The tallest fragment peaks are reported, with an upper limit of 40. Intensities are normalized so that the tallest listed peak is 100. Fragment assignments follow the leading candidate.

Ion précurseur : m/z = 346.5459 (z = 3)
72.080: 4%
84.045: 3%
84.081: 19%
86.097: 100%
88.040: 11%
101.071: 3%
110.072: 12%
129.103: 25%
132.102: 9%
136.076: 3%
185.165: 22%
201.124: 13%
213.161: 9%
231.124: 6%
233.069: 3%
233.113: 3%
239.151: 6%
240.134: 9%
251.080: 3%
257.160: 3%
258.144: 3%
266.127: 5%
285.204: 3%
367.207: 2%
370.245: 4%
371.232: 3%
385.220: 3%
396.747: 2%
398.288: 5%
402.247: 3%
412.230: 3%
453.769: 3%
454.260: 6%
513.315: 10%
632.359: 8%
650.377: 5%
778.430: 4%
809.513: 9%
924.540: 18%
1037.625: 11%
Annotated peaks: [(132.102, "y1 +I"), (809.513, "y6"), (385.220, "b3 +DLR"), (513.315, "b4 +K"), (257.160, "b4^2"), (650.377, "b5 +H"), (778.430, "b6 +Q"), (453.769, "b7^2 +K"), (370.245, "y3-18"), (371.232, "y3-17"), (396.747, "y6-17^2"), (367.207, "b3-18"), (632.359, "b5-18"), (88.040, "a1"), (201.124, "a2"), (1037.625, "precursor"), (266.127, "internal-HQ"), (285.204, "internal-RK"), (398.288, "internal-LRK"), (84.045, "immonium Q-17"), (84.081, "immonium K-17"), (86.097, "immonium L/I"), (101.071, "immonium Q"), (110.072, "immonium H")]
Likeliest peptide: DLRKHQKI, secure, 99%
Mods: none | Elemental formula: C45H80N16O12 | Error: +1.6 ppm | Share of listed intensity explained: 67% | From protein: Zinc finger protein 607 (ZNF607, Q96SK3) | Location: 156-163 | Organism: Homo sapiens

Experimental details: Origin (species): Homo sapiens. Sample conditions: extract: MHC class I immunoprecipitated peptides. Undigested sample; no protease applied. Tandem mass spectra were obtained on orbitrap.